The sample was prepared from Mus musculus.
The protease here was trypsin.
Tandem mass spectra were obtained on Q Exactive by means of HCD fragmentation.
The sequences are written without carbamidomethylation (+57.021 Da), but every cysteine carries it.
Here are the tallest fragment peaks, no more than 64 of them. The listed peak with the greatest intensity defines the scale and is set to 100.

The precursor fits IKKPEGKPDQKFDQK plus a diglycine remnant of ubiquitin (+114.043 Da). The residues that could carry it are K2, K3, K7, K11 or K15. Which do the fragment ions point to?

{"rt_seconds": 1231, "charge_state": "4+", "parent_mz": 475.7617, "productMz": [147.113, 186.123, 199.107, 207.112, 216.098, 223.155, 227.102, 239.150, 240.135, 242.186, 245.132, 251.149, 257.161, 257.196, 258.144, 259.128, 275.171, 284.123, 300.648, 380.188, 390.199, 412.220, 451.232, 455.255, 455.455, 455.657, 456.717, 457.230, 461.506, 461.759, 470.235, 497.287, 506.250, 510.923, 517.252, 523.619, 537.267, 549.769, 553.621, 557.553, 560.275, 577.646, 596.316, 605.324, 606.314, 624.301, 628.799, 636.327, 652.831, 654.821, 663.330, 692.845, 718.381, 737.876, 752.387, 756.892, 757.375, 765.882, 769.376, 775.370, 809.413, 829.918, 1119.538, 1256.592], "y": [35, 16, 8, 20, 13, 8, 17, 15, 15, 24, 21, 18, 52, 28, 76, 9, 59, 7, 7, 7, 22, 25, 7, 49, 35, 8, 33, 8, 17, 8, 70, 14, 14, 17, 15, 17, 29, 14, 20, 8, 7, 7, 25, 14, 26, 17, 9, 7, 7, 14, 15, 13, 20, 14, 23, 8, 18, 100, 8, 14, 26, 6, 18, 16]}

The site turns out to be K11: IKKPEGKPDQK[GG]FDQK. Compatible with b9++ at 497.287, y8++ at 560.275 and y8 at 1119.538: K11. Not compatible: K7. K11 fits y1 at 147.113, y2 at 275.171 and b11+++ at 455.255; the alternative, K15, fails to. Localization to K11 is in line with y12+++ at 510.923, y12++ at 765.882 and y8 at 1119.538; localization to K3 is not.

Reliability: 0.99
Peak identities: y1 (147.113), y2 (275.171), y3 (390.199), y4 (537.267), y8 (1119.538), y8++ (560.275), y10++ (652.831), y12++ (765.882), y12+++ (510.923), y13++ (829.918), y13+++ (553.621), y14+++ (596.316), b2 (242.186), b9++ (497.287), b11+++ (455.255), y2-H2O (257.161), y2-NH3 (258.144), y12-NH3++ (757.375), internal GK (186.123), internal PE-CO (199.107), internal PE (227.102), internal KK (257.196), internal PEG (284.123), internal KPEG (412.220), internal PEGKPD (624.301)